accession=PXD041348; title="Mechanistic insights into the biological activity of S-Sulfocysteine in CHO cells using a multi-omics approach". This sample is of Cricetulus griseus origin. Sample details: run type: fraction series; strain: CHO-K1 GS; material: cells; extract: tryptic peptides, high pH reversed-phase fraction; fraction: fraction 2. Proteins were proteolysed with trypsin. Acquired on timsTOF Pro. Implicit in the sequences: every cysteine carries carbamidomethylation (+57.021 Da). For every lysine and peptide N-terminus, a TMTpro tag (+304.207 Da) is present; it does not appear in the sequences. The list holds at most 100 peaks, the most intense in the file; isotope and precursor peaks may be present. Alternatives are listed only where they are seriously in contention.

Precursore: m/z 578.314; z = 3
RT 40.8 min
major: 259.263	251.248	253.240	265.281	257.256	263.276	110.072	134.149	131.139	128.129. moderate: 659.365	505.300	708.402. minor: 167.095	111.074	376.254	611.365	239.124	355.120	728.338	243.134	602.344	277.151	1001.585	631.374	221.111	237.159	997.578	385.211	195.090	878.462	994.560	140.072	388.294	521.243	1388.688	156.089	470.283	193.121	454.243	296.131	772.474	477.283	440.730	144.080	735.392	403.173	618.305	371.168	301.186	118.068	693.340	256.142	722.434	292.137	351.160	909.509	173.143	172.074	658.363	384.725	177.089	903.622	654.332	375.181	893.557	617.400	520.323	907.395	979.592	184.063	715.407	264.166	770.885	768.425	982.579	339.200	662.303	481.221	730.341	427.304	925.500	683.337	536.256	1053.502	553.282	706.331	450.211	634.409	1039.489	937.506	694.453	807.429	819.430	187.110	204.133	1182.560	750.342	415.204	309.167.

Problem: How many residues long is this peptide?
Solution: It has 10 residues.

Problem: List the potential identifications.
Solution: AEPGHTQPCK
Match probability: 95%

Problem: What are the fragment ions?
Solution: 708.402 y3; 937.506 y5; 376.254 b1; 505.300 b2; 602.344 b3; 659.365 b4; 819.430 y4-17; 553.282 b8-17^2+; 631.374 a4; 110.072 imm H; 128.129 reporter ion; 131.139 reporter ion; 134.149 reporter ion; 111.074 imm H iso1

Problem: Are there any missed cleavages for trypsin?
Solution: Zero missed sites.